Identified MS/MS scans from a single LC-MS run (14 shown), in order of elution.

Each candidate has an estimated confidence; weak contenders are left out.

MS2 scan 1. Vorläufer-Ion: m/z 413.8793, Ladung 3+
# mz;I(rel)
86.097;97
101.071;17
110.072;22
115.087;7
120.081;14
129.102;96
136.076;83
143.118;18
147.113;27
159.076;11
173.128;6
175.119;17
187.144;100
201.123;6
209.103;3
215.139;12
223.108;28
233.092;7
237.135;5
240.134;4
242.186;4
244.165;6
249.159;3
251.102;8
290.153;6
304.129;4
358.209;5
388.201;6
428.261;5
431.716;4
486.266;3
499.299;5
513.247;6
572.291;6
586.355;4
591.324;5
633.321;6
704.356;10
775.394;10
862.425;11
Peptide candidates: {"TIYSAADNKEK": 0.99}
Matched intensity: 75%; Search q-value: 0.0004
What each peak is: 187.144 is a2, 86.097 is immonium L/I, 129.102 is y1-18, 136.076 is immonium Y, 223.108 is internal YS-28, 147.113 is y1, 215.139 is b2, 862.425 is y8, 159.076 is internal SA, 775.394 is y7, 704.356 is y6, 251.102 is internal YS, 233.092 is internal YS-18, 388.201 is y7^2, 633.321 is y5, 513.247 is y9^2, 431.716 is y8^2

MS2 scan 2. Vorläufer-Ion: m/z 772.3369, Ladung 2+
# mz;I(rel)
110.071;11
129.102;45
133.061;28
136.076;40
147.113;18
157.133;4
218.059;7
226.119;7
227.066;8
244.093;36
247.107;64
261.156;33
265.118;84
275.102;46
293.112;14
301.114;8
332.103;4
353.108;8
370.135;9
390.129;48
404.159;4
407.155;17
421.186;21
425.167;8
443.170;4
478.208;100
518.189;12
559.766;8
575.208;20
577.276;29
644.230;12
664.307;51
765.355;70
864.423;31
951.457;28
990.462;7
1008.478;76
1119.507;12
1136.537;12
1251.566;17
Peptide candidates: {"EYDQGSVTSVGC[Carbamidomethyl]NK": 0.99}
Matched intensity: 85%; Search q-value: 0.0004; Protein's organism: Capra hircus
What each peak is: 478.208 is y4, 265.118 is a2, 1008.478 is y10, 765.355 is y7, 664.307 is y6, 390.129 is b3-18, 275.102 is b2-18, 129.102 is y1-18, 136.076 is immonium Y, 244.093 is internal DQ, 261.156 is y2, 864.423 is y8, 577.276 is y5, 951.457 is y9, 421.186 is y3, 575.208 is b5-18, 147.113 is y1, 1251.566 is y12, 407.155 is internal YDQ, 293.112 is b2, 518.189 is b4-18, 1136.537 is y11, 1119.507 is y11-17, 559.766 is y11-18^2, 301.114 is internal DQG, 218.059 is internal GC[Carbamidomethyl], 990.462 is y10-18, 332.103 is internal GC[Carbamidomethyl]N, 404.159 is y3-17

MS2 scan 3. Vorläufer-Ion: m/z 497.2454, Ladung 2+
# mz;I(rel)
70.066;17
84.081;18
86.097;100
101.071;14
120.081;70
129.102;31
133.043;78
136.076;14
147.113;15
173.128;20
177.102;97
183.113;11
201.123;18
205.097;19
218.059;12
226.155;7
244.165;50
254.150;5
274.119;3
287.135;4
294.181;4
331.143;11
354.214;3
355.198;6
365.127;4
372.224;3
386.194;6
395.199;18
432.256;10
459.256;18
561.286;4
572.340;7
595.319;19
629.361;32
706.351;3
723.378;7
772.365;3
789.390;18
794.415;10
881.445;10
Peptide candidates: {"GFC[Carbamidomethyl]GLSQPK": 0.99}
Matched intensity: 88%; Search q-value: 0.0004
What each peak is: 86.097 is immonium L/I, 177.102 is a2, 133.043 is immonium C(cam), 120.081 is immonium F, 244.165 is y2, 629.361 is y6, 129.102 is y1-18, 173.128 is internal LS-28, 205.097 is b2, 789.390 is y7, 84.081 is immonium K-17, 201.123 is internal LS, 395.199 is y7^2, 459.256 is y4, 70.066 is immonium P, 147.113 is y1, 101.071 is immonium Q, 218.059 is internal C[Carbamidomethyl]G, 183.113 is internal LS-18, 331.143 is internal C[Carbamidomethyl]GL, 226.155 is y2-18, 572.340 is y5, 355.198 is y3-17, 386.194 is y7-18^2, 365.127 is b3, 772.365 is y7-17, 354.214 is y3-18, 372.224 is y3

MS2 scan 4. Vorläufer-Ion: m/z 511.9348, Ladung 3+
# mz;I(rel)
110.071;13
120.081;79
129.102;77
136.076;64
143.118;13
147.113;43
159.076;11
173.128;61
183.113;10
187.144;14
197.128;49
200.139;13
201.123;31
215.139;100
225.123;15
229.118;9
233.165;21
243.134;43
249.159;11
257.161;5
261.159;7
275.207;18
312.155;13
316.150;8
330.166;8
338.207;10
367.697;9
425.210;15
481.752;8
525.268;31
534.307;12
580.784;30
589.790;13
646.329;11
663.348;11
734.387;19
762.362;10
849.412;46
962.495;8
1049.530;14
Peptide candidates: {"ELLESLDAEC[Carbamidomethyl]VKK": 0.99}
Matched intensity: 69%; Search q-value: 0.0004
What each peak is: 215.139 is a2, 129.102 is y1-18, 173.128 is internal SL-28, 849.412 is y7, 243.134 is b2, 147.113 is y1, 525.268 is y9^2, 201.123 is internal SL, 580.784 is y10-18^2, 734.387 is y6, 275.207 is y2, 225.123 is b2-18, 425.210 is y7^2, 1049.530 is y9, 589.790 is y10^2, 312.155 is internal LES-18, 534.307 is y4, 663.348 is y5, 646.329 is y11^2, 183.113 is internal SL-18, 338.207 is b3-18, 229.118 is internal LD, 367.697 is y6^2, 330.166 is internal LES, 481.752 is y8^2, 316.150 is internal SLD, 962.495 is y8

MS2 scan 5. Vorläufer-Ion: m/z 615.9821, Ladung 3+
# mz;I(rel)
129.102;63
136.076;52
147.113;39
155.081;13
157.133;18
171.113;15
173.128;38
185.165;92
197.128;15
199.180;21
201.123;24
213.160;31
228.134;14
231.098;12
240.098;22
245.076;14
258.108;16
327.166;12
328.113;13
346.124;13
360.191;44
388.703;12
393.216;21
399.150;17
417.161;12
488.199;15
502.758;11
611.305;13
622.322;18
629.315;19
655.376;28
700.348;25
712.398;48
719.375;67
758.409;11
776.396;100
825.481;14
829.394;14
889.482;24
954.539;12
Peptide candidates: {"VIDETAAEQLGPTQM[Oxidation]VK": 0.99}
Matched intensity: 77%; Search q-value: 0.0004
What each peak is: 776.396 is y7, 185.165 is a2, 719.375 is y6, 129.102 is y1-18, 712.398 is y7-64, 360.191 is y6^2, 147.113 is y1, 213.160 is b2, 655.376 is y6-64, 700.348 is b7, 889.482 is y8, 240.098 is internal EQ-18, 393.216 is y3, 629.315 is b6, 622.322 is y5, 258.108 is internal EQ, 171.113 is internal LG, 245.076 is internal DE, 829.394 is b8, 825.481 is y8-64, 611.305 is b6-18, 328.113 is internal DET-18, 346.124 is internal DET, 155.081 is internal GP, 388.703 is y7^2, 417.161 is internal DETA, 231.098 is internal ET, 327.166 is internal PTQ

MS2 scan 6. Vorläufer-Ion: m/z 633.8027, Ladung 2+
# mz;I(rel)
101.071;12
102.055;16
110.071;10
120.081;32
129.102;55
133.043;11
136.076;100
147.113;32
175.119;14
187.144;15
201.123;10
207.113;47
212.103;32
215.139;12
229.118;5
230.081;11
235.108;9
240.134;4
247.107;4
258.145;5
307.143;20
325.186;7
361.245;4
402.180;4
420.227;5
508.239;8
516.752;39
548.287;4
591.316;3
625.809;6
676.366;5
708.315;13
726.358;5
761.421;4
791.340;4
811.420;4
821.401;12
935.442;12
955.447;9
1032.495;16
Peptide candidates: {"AYPNLC[Carbamidomethyl]QLC[Carbamidomethyl]K": 0.99}
Matched intensity: 72%; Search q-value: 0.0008
What each peak is: 136.076 is immonium Y, 129.102 is y1-18, 207.113 is a2, 516.752 is y8^2, 147.113 is y1, 212.103 is internal PN, 307.143 is y2, 1032.495 is y8, 708.315 is y5, 821.401 is y6, 935.442 is y7, 101.071 is immonium Q, 133.043 is immonium C(cam), 235.108 is b2, 508.239 is y8-17^2, 325.186 is internal PNL, 420.227 is y3, 726.358 is internal PNLC[Carbamidomethyl]QL, 548.287 is y4, 402.180 is internal LC[Carbamidomethyl]Q

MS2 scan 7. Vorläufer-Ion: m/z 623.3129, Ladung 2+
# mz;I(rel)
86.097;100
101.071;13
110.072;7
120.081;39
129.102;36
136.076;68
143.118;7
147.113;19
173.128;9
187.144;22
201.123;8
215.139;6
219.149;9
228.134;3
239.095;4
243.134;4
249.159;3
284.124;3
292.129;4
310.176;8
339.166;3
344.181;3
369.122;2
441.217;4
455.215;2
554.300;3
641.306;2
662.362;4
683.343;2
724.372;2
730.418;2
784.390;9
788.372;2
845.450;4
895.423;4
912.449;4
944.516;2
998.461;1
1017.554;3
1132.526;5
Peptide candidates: {"LGYQTELMYK": 0.99}
Matched intensity: 68%; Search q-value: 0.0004
What each peak is: 86.097 is immonium L/I, 136.076 is immonium Y, 129.102 is y1-18, 147.113 is y1, 101.071 is immonium Q, 784.390 is y6, 310.176 is y2, 143.118 is a2, 215.139 is internal EL-28, 1132.526 is y9, 292.129 is internal YQ, 912.449 is y7, 895.423 is y7-17, 441.217 is y3, 243.134 is internal EL, 344.181 is internal TEL, 554.300 is y4, 683.343 is y5

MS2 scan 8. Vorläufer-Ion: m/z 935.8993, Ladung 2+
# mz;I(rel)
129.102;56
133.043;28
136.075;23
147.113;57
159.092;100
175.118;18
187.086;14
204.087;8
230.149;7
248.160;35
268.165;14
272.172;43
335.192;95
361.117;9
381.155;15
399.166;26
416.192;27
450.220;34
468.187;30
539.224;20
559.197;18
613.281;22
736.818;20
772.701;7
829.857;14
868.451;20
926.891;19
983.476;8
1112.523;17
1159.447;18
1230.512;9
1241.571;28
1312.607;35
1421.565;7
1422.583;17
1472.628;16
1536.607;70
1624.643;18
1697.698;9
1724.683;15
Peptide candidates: {"[Gln->pyro-Glu]-QTWC[Carbamidomethyl]AEEDRVYDSTK": 0.99}
Matched intensity: 78%; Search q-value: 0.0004; Protein's organism: Capra hircus
What each peak is: 159.092 is immonium W, 335.192 is y3, 1536.607 is b12, 147.113 is y1, 129.102 is y1-18, 248.160 is y2, 1312.607 is y11, 450.220 is y4, 133.043 is immonium C(cam), 1241.571 is y10, 399.166 is b3, 136.075 is immonium Y, 613.281 is y5, 736.818 is y12^2, 868.451 is y7, 926.891 is precursor-18^2, 559.197 is b4, 1159.447 is b9, 1112.523 is y9, 1472.628 is y12, 381.155 is b3-18, 1724.683 is b14, 829.857 is y13^2, 361.117 is internal C[Carbamidomethyl]AE, 983.476 is y8, 1421.565 is b11, 230.149 is y2-18

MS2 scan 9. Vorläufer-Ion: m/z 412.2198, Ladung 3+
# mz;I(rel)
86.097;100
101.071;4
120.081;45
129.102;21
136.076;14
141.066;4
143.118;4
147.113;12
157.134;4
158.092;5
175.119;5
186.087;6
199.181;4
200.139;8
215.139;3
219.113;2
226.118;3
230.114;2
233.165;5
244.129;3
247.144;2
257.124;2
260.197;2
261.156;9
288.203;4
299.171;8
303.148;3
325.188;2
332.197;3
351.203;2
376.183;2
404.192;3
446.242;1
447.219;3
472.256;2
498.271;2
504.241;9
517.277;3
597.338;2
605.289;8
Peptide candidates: {"NALFAITGADNK": 0.99}
Matched intensity: 76%; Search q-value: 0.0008
What each peak is: 86.097 is immonium L/I, 120.081 is immonium F, 129.102 is y1-18, 147.113 is y1, 261.156 is y2, 504.241 is y5, 605.289 is y6, 299.171 is b3, 186.087 is b2, 158.092 is a2, 244.129 is y2-17, 215.139 is internal IT, 332.197 is internal ALF, 303.148 is y6^2, 517.277 is b5, 447.219 is y4, 219.113 is internal FA, 230.114 is internal TGA, 376.183 is y3, 446.242 is b4

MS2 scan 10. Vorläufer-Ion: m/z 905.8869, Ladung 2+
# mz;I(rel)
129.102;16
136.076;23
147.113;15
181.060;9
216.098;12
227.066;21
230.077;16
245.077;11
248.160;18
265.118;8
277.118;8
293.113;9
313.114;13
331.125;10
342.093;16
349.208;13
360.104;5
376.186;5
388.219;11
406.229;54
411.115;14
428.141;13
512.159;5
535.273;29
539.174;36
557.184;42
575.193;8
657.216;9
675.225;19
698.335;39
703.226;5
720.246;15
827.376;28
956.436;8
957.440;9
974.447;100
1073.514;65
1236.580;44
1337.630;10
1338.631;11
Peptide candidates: {"EDDNTYVFEYEGTTK": 0.99}
Matched intensity: 86%; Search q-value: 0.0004; Protein's organism: Capra hircus
What each peak is: 974.447 is y8, 1073.514 is y9, 406.229 is y4, 1236.580 is y10, 557.184 is b5-18, 698.335 is y6, 535.273 is y5, 827.376 is y7, 136.076 is immonium Y, 227.066 is b2-18, 248.160 is y2, 230.077 is internal DN, 129.102 is y1-18, 342.093 is b3-18, 147.113 is y1, 720.246 is b6-18, 349.208 is y3, 313.114 is internal DNT-18, 216.098 is internal NT, 245.077 is b2, 388.219 is y4-18, 1338.631 is y11 M+1, 1337.630 is y11, 331.125 is internal DNT, 293.113 is internal EY, 957.440 is y8-18 M+1, 575.193 is b5, 956.436 is y8-18, 277.118 is internal FE, 265.118 is internal TY, 376.186 is internal VFE, 360.104 is b3

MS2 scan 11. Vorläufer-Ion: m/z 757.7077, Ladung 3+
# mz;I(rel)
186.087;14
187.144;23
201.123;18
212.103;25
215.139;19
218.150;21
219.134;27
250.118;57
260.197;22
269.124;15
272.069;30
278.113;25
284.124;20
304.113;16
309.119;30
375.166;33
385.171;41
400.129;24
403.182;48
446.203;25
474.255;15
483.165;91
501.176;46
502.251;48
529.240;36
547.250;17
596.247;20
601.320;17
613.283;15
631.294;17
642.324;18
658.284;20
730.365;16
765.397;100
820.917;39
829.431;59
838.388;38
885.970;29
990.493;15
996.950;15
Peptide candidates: {"[Gln->pyro-Glu]-QC[Carbamidomethyl]QTLQGSVADAEQRGEVALK": 0.90}
Matched intensity: 38%; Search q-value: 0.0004; Protein's organism: Capra hircus
What each peak is: 765.397 is y15^2, 483.165 is b4-18, 829.431 is y16^2, 501.176 is b4, 820.917 is y16-17^2, 272.069 is b2, 885.970 is y17^2, 400.129 is b3, 260.197 is y2, 596.247 is b5-18

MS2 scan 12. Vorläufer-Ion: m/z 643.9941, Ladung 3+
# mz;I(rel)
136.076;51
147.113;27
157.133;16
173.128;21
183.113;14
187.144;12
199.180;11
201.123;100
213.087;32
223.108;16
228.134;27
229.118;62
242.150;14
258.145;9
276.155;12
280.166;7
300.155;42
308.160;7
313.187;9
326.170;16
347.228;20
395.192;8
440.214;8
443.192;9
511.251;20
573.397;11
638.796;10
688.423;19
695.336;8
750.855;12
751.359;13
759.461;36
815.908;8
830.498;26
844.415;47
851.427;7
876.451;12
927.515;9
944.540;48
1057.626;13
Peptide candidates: {"DLAIQLGM[Oxidation]LDPAERDEK": 0.90}
Matched intensity: 50%; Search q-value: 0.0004
What each peak is: 201.123 is a2, 229.118 is b2, 844.415 is y7, 300.155 is b3, 213.087 is internal DP, 147.113 is y1, 326.170 is internal LDP, 242.150 is internal IQ, 751.359 is y13-17^2 M+1, 750.855 is y13-17^2, 276.155 is y2, 638.796 is y11^2, 313.187 is internal AIQ, 258.145 is y2-18, 815.908 is y14^2, 695.336 is y12^2, 851.427 is y15^2

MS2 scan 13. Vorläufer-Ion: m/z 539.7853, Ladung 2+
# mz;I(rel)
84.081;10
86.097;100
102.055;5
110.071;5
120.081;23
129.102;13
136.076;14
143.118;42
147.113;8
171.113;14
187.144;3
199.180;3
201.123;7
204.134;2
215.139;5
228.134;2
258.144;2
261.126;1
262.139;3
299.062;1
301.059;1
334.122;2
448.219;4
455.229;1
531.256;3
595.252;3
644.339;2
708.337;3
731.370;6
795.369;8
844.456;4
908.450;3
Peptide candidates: {"GILSLM[Oxidation]WDK": 0.99}
Matched intensity: 78%; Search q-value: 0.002; Protein's organism: Capra hircus
What each peak is: 86.097 is immonium L/I, 143.118 is a2, 171.113 is b2, 129.102 is y1-18, 84.081 is immonium K-17, 147.113 is y1, 795.369 is y6, 201.123 is internal LS, 731.370 is y6-64, 448.219 is y3, 844.456 is y7-64, 908.450 is y7, 262.139 is y2, 595.252 is y4, 531.256 is y4-64, 708.337 is y5, 644.339 is y5-64, 334.122 is internal M[Oxidation]W, 261.126 is internal LM[Oxidation]

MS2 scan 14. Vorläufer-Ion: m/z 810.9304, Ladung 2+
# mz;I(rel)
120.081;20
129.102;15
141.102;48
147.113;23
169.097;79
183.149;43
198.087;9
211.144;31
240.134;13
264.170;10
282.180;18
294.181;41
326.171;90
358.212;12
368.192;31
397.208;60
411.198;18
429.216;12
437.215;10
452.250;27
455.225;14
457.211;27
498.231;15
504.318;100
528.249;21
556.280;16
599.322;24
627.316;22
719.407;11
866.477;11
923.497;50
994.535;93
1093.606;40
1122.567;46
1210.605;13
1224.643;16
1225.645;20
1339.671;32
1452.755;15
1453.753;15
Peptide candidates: {"APLDMVAGFNTPLFK": 0.99}
Matched intensity: 83%; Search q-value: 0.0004
What each peak is: 504.318 is y4, 994.535 is y9, 326.171 is internal PLD, 169.097 is b2, 397.208 is b4, 923.497 is y8, 141.102 is a2, 183.149 is internal PL-28, 294.181 is y2, 1093.606 is y10, 1339.671 is y12, 211.144 is internal PL, 457.211 is internal PLDM, 599.322 is a6, 147.113 is y1, 627.316 is b6, 528.249 is b5, 1225.645 is y11 M+1, 120.081 is immonium F, 282.180 is b3, 556.280 is internal PLDMV, 1224.643 is y11, 129.102 is y1-18, 1453.753 is y13 M+1, 1452.755 is y13, 358.212 is internal PLF, 866.477 is y7, 719.407 is y6, 264.170 is b3-18

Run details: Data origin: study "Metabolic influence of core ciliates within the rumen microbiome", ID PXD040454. The sample material stems from Capra hircus. Conditions of this sample: material: rumen fluid. Protein cleavage by trypsin. The instrument used was Q Exactive HF.